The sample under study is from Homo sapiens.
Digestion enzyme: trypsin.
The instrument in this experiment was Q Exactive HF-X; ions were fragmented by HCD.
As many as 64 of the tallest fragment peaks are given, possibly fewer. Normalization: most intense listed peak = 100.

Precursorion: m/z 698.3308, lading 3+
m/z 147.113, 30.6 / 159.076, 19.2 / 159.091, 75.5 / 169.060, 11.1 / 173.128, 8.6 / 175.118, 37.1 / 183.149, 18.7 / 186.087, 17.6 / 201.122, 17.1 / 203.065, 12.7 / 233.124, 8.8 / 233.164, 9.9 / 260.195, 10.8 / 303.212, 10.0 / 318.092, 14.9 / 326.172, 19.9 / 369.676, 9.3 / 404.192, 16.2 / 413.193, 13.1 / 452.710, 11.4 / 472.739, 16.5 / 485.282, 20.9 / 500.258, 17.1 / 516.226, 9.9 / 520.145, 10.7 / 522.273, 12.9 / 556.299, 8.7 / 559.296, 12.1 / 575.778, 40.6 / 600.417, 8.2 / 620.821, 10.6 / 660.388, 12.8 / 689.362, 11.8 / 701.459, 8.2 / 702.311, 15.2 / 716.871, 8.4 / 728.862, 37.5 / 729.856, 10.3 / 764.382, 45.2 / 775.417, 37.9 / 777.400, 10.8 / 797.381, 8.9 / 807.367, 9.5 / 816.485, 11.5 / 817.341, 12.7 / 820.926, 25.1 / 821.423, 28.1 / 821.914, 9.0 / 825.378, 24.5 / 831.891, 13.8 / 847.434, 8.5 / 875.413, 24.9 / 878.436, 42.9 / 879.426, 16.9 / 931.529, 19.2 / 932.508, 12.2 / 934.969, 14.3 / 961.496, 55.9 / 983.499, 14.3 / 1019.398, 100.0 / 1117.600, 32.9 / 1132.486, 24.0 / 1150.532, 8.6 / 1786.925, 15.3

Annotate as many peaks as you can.
b10 (1019.40) | immonium W (159.09) | y8 (961.50) | y7 (775.42) | y1 (147.11) | b11 (1132.49) | b5 (500.26) | y8-NH3^2 (472.74) | b7 (702.31) | int. SDD (318.09) | y6 (660.39) | b8 (817.34) | y2 (260.20) | y14^2 (797.38)

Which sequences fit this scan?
{"RGTGQSDDSDIWDDTALIK": "firm, 99%"}

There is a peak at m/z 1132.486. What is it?
Peak m/z 1132.486 -> b11: the first 11 residues (RGTGQSDDSDI), charge 1+.

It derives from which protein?
Survival motor neuron protein (SMN1, Q16637), residues 23 to 41.

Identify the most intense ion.
Ion b10 is the peak at m/z 1019.398: the first 10 residues (RGTGQSDDSD), charge 1+.